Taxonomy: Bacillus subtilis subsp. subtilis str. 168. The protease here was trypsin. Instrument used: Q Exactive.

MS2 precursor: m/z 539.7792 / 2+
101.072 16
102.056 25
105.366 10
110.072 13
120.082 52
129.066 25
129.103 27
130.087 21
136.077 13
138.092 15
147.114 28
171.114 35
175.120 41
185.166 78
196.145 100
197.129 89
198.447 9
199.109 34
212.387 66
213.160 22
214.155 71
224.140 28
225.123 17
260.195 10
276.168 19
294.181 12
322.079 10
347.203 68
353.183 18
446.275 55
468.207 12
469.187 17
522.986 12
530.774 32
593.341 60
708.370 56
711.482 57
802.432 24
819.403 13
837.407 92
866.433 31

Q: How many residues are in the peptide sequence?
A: It has 9 residues.

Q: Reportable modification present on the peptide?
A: Negative.

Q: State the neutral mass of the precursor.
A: Computed: 1077.544 Da. Method: (m/z − 1.00728) × 2.

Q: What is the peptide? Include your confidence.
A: QIEDFVATR
How sure: 99%

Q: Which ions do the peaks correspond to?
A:
a1 101.072
E immonium 102.056
F immonium 120.082
int VA 171.114
y1 175.120
a2 214.155
b2-H2O 224.140
b2-NH3 225.123
y2 276.168
y3 347.203
b3-H2O 353.183
y4 446.275
b4-H2O 468.207
b4-NH3 469.187
precursor-H2O²⁺ 530.774
y5 593.341
y6 708.370
y7-H2O 819.403
y7 837.407

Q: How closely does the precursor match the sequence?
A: The deviation from the calculated m/z of 539.7800 is -1.5 ppm.